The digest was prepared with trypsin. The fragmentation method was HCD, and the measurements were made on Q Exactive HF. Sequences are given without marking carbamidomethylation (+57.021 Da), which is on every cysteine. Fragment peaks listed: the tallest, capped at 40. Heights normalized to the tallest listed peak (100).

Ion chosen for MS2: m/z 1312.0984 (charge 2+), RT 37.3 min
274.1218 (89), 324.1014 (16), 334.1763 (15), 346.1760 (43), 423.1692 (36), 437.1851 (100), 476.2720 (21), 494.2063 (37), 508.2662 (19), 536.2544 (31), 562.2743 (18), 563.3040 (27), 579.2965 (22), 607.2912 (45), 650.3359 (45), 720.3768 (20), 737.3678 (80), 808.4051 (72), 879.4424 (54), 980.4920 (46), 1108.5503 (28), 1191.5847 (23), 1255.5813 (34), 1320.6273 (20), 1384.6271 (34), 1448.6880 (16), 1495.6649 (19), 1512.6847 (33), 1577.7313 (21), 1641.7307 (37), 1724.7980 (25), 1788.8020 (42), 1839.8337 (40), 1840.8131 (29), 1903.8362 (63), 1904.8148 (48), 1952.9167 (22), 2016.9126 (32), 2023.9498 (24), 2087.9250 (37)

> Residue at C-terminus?
Lysine [K].

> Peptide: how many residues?
23 residues long.

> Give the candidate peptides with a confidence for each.
LCYVALDFEQEM[+15.9949]QTAASSSSLEK
Posterior probability: 99%

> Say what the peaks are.
b(2) (274.1218) | internal CY (324.1014) | internal YVA (334.1763) | internal CYV (423.1692) | b(3) (437.1851) | y(4) (476.2720) | internal CYVA (494.2063) | b(4) (536.2544) | y(5) (563.3040) | a(5) (579.2965) | b(5) (607.2912) | y(6) (650.3359) | b(6) (720.3768) | y(7) (737.3678) | y(8) (808.4051) | y(9) (879.4424) | y(10) (980.4920) | y(11) (1108.5503) | y(12)-CH4SO (1191.5847) | y(12) (1255.5813) | y(13)-CH4SO (1320.6273) | y(13) (1384.6271) | y(14)-CH4SO (1448.6880) | y(14)-NH3 (1495.6649) | y(14) (1512.6847) | y(15)-CH4SO (1577.7313) | y(15) (1641.7307) | y(16)-CH4SO (1724.7980) | y(16) (1788.8020) | y(17)-CH4SO (1839.8337) | y(17) (1903.8362) | y(18)-CH4SO (1952.9167) | y(18) (2016.9126) | y(19)-CH4SO (2023.9498)

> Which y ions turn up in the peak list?
y4, y5, y6, y7, y8, y9, y10, y11, y12, y13, y14, y15, y16, y17 and y18.

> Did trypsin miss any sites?
None were missed.

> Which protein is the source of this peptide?
Actin, cytoplasmic (pdam_00018247, A0A3M6UH97, Pocillopora damicornis), residues 182 to 204 (other genes whose proteins hold it: 3).